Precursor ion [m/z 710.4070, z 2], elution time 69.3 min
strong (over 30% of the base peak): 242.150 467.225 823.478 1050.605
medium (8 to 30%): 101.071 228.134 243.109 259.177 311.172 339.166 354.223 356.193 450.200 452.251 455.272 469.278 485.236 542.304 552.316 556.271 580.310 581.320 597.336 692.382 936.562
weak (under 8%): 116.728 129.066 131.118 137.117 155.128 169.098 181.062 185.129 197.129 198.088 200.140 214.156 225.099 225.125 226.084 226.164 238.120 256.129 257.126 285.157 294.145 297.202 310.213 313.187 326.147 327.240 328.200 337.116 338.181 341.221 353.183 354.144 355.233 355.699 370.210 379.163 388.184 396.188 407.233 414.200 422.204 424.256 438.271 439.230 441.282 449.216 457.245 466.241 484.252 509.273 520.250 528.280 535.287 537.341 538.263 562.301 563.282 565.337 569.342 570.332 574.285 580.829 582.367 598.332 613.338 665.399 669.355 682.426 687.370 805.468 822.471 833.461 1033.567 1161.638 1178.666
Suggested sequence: GALQNIIPASTGAAK[Label:13C(6)15N(2)]
Conf.: 99%
Calculated mass: 1418.7973 Da
Mass error: +1.5 ppm
Bonds covered: 13 of 14
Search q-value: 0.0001
Protein's organism: Homo sapiens
Measured neutral mass: 1418.799 Da
Peak labels: 101.071 [a2] | 129.066 [b2] | 137.117 [y1-18] | 155.128 [y1] | 169.098 [int(PA)] | 185.129 [int(AL)] | 200.140 [int(NI-28)] | 214.156 [a3] | 226.164 [y2] | 228.134 [int(NI)] | 238.120 [int(PAS-18)] | 242.150 [b3] | 243.109 [int(QN)] | 256.129 [int(PAS)] | 297.202 [y3] | 313.187 [int(ALQ)] | 341.221 [int(NII)] | 353.183 [b4-17] | 354.223 [y4] | 355.699 [y8^2] | 356.193 [int(LQN)] | 370.210 [b4] | 414.200 [int(PASTG)] | 438.271 [int(NIIP)] | 455.272 [y5] | 466.241 [b5-18] | 467.225 [b5-17] | 469.278 [int(LQNI)] | 484.252 [b5] | 485.236 [int(PASTGA)] | 542.304 [y6] | 569.342 [a6] | 580.310 [b6-17] | 580.829 [y12-18^2] | 581.320 [y12-17^2] | 597.336 [b6] | 613.338 [y7] | 692.382 [y8-18] | 805.468 [y9-18] | 823.478 [y9] | 936.562 [y10] | 1050.605 [y11] | 1161.638 [y12-17] | 1178.666 [y12]

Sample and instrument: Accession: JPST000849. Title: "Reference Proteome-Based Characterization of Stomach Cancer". Species of origin: Homo sapiens. Sample details: strain: MKN-45; material: cells; health: stomach cancer; fraction: fraction 7. Cleaved with trypsin. Run on Q Exactive, fragmented with HCD.